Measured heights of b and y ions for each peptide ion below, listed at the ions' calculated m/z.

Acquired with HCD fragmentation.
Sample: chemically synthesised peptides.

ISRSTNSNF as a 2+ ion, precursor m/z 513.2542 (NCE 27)
860.422 = 1000 "b8"; 746.379 = 690 "b7"; 166.086 = 550 "y1"; 659.347 = 520 "b6"; 280.129 = 240 "y2";
430.715 = 230 "b8 2+"; 912.417 = 210 "y8"; 545.304 = 130 "b5"; 413.196 = 120 "y7 2+"; 825.385 = 100 "y7";
357.224 = 90 "b3"; 330.177 = 80 "b6 2+"; 373.693 = 80 "b7 2+"; 201.123 = 70 "b2"; 367.161 = 50 "y3";
444.257 = 30 "b4"

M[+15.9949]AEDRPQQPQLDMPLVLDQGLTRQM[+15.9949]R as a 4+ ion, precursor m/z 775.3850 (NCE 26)
771.925 = 1000 "y13 2+"; 972.420 = 778 "b8"; 1064.056 = 667 "y18 2+"; 894.958 = 603 "y15 2+"; 951.500 = 524 "y16 2+";
709.706 = 508 "y18 3+"; 486.714 = 492 "b8 2+"; 960.820 = 333 "y24 3+"; 837.445 = 302 "y14 2+"; 599.269 = 238 "b10 2+";
844.362 = 238 "b7"; 219.080 = 222 "b2"; 503.267 = 190 "y8 2+"; 514.952 = 159 "y13 3+"; 655.812 = 159 "b11 2+";
917.806 = 159 "y23 3+"; 713.325 = 143 "b12 2+"; 1015.530 = 127 "y17 2+"; 619.250 = 111 "b5"; 984.499 = 111 "y25 3+";
348.122 = 95 "b3"; 666.856 = 79 "y11 2+"; 723.398 = 79 "y12 2+"; 535.240 = 63 "b9 2+"; 617.322 = 48 "y10 2+";
1005.526 = 48 "y8"; 175.119 = 32 "y1"; 422.685 = 32 "b7 2+"; 463.149 = 32 "b4"; 558.632 = 32 "y14 3+";
879.464 = 32 "y22 3+"; 560.780 = 16 "y9 2+"; 1425.643 = 16 "b12"

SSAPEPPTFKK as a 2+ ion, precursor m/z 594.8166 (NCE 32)
717.429 = 1000 "y6"; 472.266 = 470 "y8 2+"; 943.525 = 340 "y8"; 359.218 = 210 "y6 2+"; 507.785 = 120 "y9 2+";
175.071 = 70 "b2"; 620.377 = 70 "y5"; 846.472 = 70 "y7"; 147.113 = 40 "y1"; 246.108 = 30 "b3";
1014.562 = 30 "y9"; 275.208 = 20 "y2"; 343.161 = 20 "b4"; 472.204 = 20 "b5"; 422.276 = 10 "y3"

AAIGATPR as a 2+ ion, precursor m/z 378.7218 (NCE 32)
501.278 = 1000 "y5"; 614.362 = 200 "y6"; 444.257 = 110 "y4"; 143.081 = 100 "b2"; 175.119 = 70 "y1";
272.172 = 70 "y2"; 373.219 = 40 "y3"; 685.399 = 30 "y7"

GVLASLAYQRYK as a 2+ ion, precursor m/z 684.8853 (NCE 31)
828.436 = 1000 "y6"; 1028.552 = 980 "y8"; 270.181 = 920 "b3"; 606.840 = 840 "y10 2+"; 757.399 = 690 "y5";
1099.589 = 590 "y9"; 550.298 = 500 "y9 2+"; 941.520 = 480 "y7"; 514.780 = 340 "y8 2+"; 594.336 = 270 "y4";
157.097 = 260 "b2"; 341.218 = 250 "b4"; 1212.674 = 180 "y10"; 428.250 = 170 "b5"; 466.277 = 150 "y3";
147.113 = 130 "y1"; 310.176 = 100 "y2"; 471.264 = 100 "y7 2+"; 656.375 = 70 "y11 2+"; 1059.595 = 60 "b10";
541.334 = 50 "b6"; 612.372 = 50 "b7"; 414.722 = 40 "y6 2+"; 1222.658 = 40 "b11"; 530.301 = 20 "b10 2+";
903.493 = 20 "b9"

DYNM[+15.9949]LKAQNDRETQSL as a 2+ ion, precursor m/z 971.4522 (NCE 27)
962.454 = 1000 "y8"; 1161.549 = 1000 "y10"; 540.176 = 667 "b4"; 913.939 = 667 "y15 2+"; 862.389 = 500 "b14 2+";
393.140 = 333 "b3"; 733.384 = 333 "y6"; 832.407 = 333 "y14 2+"; 905.905 = 333 "b15 2+"; 1090.512 = 333 "y9";
1289.644 = 333 "y11"; 653.260 = 167 "b5"; 775.386 = 167 "y13 2+"; 848.411 = 167 "y7"; 852.392 = 167 "b7"

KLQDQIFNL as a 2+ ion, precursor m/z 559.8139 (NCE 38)
726.414 = 1000 "b6"; 613.330 = 910 "b5"; 246.145 = 590 "y2"; 132.102 = 450 "y1"; 485.272 = 430 "b4";
370.245 = 400 "b3"; 242.186 = 170 "b2"; 873.483 = 160 "b7"; 307.169 = 60 "b5 2+"; 987.526 = 50 "b8";
393.213 = 40 "y3"

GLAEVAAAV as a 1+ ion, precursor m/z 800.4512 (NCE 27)
612.335 = 1000 "b7"; 683.372 = 750 "b8"; 541.298 = 610 "b6"; 371.193 = 430 "b4"; 470.261 = 400 "b5";
242.150 = 180 "b3"; 430.266 = 90 "y5"; 171.113 = 40 "b2"; 331.198 = 40 "y4"; 189.123 = 30 "y2";
260.160 = 30 "y3"; 559.309 = 20 "y6"; 630.346 = 20 "y7"

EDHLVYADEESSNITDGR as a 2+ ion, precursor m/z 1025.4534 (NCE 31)
382.136 = 1000 "b3"; 495.220 = 850 "b4"; 1456.619 = 830 "y13"; 594.288 = 620 "b5"; 232.140 = 500 "y2";
1293.555 = 450 "y12"; 1555.687 = 440 "y14"; 1222.518 = 270 "y11"; 1107.491 = 210 "y10"; 757.352 = 170 "b6";
849.406 = 150 "y8"; 903.419 = 110 "y16 2+"; 978.449 = 110 "y9"; 448.215 = 100 "y4"; 1668.771 = 100 "y15";
828.389 = 80 "b7"; 943.416 = 60 "b8"; 347.167 = 50 "y3"; 762.374 = 50 "y7"; 561.299 = 40 "y5";
675.342 = 40 "y6"; 175.119 = 30 "y1"; 1072.458 = 20 "b9"; 1201.501 = 20 "b10"; 1602.692 = 10 "b14"

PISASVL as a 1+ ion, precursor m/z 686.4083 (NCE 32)
298.176 = 1000 "b3"; 211.144 = 780 "b2"; 456.245 = 720 "b5"; 369.213 = 620 "b4"; 555.314 = 170 "b6";
231.170 = 120 "y2"; 318.202 = 60 "y3"; 476.271 = 50 "y5"; 589.356 = 20 "y6"; 389.239 = 10 "y4"

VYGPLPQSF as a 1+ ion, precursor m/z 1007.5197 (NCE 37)
478.230 = 1000 "y4"; 166.086 = 290 "y1"; 320.160 = 240 "b3"; 381.177 = 200 "y3"; 263.139 = 160 "b2";
253.118 = 100 "y2"; 417.213 = 60 "b4"; 530.297 = 40 "b5"; 591.314 = 30 "y5"; 688.366 = 10 "y6"

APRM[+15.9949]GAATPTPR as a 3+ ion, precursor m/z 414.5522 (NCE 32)
470.272 = 1000 "y4"; 235.640 = 250 "y4 2+"; 600.292 = 230 "b6"; 671.329 = 230 "b7"; 272.172 = 220 "y2";
300.650 = 150 "b6 2+"; 373.219 = 140 "y3"; 571.320 = 130 "y5"; 642.357 = 130 "y6"; 529.255 = 120 "b5";
265.131 = 110 "b5 2+"; 175.119 = 60 "y1"; 537.280 = 40 "y10 2+"; 286.164 = 30 "y5 2+"; 336.168 = 30 "b7 2+";
585.806 = 30 "y11 2+"; 772.377 = 30 "b8"; 386.692 = 20 "b8 2+"; 325.198 = 10 "b3"

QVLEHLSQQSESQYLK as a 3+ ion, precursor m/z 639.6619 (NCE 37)
638.351 = 1000 "y5"; 854.425 = 985 "y7"; 147.113 = 864 "y1"; 423.260 = 727 "y3"; 260.197 = 712 "y2";
767.393 = 424 "y6"; 1197.575 = 318 "y10"; 982.484 = 227 "y8"; 228.134 = 197 "b2"; 551.319 = 197 "y4";
807.436 = 197 "b7"; 724.362 = 106 "y12 2+"; 1310.659 = 106 "y11"; 607.320 = 91 "b5"; 935.495 = 91 "b8";
468.251 = 76 "b8 2+"; 720.404 = 76 "b6"; 1110.543 = 76 "y9"; 404.222 = 61 "b7 2+"; 341.218 = 45 "b3";
683.833 = 45 "b12 2+"; 845.426 = 45 "y14 2+"; 470.261 = 30 "b4"; 788.884 = 30 "y13 2+"; 1063.553 = 15 "b9";
1366.660 = 15 "b12"